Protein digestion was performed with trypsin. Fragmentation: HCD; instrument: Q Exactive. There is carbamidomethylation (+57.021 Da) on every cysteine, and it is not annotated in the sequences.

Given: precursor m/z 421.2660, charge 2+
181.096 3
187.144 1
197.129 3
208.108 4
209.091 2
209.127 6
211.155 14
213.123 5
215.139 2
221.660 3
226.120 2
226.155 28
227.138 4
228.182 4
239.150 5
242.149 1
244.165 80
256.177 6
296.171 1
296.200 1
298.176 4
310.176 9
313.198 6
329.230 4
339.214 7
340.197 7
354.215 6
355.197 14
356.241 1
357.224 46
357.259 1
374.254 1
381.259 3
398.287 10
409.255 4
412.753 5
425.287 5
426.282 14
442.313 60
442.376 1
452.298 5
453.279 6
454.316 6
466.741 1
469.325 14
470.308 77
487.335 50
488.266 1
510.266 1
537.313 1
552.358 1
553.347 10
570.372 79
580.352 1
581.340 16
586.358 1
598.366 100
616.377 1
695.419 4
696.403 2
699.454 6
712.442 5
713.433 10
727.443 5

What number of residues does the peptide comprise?
Residues: 7.

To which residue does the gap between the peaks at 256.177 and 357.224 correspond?
Taking the difference yields 101.047, in agreement with threonine (T), residue mass 101.048.

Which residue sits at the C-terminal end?
K (lysine).

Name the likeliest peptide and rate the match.
RVTIQPK
ID confidence: 0.99

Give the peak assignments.
TI-CO internal 187.144
TI-H2O internal 197.129
TI internal 215.139
QP internal 226.120
y(2)-H2O+ 226.155
y(2)-NH3+ 227.138
a(2)+ 228.182
b(2)-NH3+ 239.150
IQ internal 242.149
y(2)+ 244.165
b(2)+ 256.177
a(3)+ 329.230
b(3)-H2O+ 339.214
b(3)-NH3+ 340.197
y(3)-H2O+ 354.215
y(3)-NH3+ 355.197
b(3)+ 357.224
p-NH3++ 412.753
a(4)+ 442.313
b(4)-H2O+ 452.298
b(4)-NH3+ 453.279
b(4)+ 470.308
a(5)+ 570.372
b(5)-H2O+ 580.352
b(5)-NH3+ 581.340
y(5)+ 586.358
b(5)+ 598.366
b(6)+ 695.419